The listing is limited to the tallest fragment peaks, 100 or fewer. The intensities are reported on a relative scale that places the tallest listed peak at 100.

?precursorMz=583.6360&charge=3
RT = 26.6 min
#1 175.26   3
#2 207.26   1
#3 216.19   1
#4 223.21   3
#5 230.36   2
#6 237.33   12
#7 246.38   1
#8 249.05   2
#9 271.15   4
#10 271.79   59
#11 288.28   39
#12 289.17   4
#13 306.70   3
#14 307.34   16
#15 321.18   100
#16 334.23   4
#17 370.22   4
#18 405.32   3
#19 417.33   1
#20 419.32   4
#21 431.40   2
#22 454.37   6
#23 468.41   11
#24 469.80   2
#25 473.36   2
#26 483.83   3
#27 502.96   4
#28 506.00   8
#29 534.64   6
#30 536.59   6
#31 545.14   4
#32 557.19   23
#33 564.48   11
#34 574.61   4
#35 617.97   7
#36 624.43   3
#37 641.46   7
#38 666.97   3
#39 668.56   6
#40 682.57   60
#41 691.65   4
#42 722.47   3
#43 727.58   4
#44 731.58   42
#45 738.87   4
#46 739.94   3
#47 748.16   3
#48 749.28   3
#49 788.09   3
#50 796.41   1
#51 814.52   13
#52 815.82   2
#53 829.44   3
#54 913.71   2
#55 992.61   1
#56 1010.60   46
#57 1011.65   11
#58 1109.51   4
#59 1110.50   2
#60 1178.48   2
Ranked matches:
  [TMT6plex]-SRS[Phospho]VPVSFYEIR - 0.95
Mods: a TMT 6/10/11-plex tag on the N-terminus and phosphorylation on S3; Molecular formula: C73[13C]4H123N19[15N]O24P; Theoretical neutral mass: 1747.8861 Da; Precursor mass error: +0.0 ppm; Explained intensity: 57%; Bond coverage: 7 of 11; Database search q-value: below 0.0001; Protein: Rho guanine nucleotide exchange factor 18 (ARHGEF18, Q6ZSZ5); Residues: 153-164; Taxon: Homo sapiens; Measured neutral mass: 1747.886 Da
Assigned peaks: 175.26 is y1 | 237.33 is b2++ | 271.79 is b3-H3PO4++ | 288.28 is y2 | 417.33 is y3 | 419.32 is b6-H3PO4++ | 468.41 is b6++ | 473.36 is b2 | 506.00 is y8++ | 536.59 is b8-H3PO4++ | 617.97 is b9-H3PO4++ | 641.46 is b4-H3PO4 | 666.97 is b9++ | 682.57 is b10-H3PO4++ | 727.58 is y5 | 731.58 is b10++ | 738.87 is b11-H3PO4++ | 788.09 is b11++ | 814.52 is y6 | 1010.60 is y8 | 1011.65 is y8 13C

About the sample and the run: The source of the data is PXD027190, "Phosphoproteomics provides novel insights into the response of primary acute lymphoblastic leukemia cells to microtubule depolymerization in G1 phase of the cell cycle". Species sampled: Homo sapiens. Digestion protease: trypsin. Acquired on Orbitrap Fusion Lumos. The fragment scans are low resolution (about ±0.5 m/z).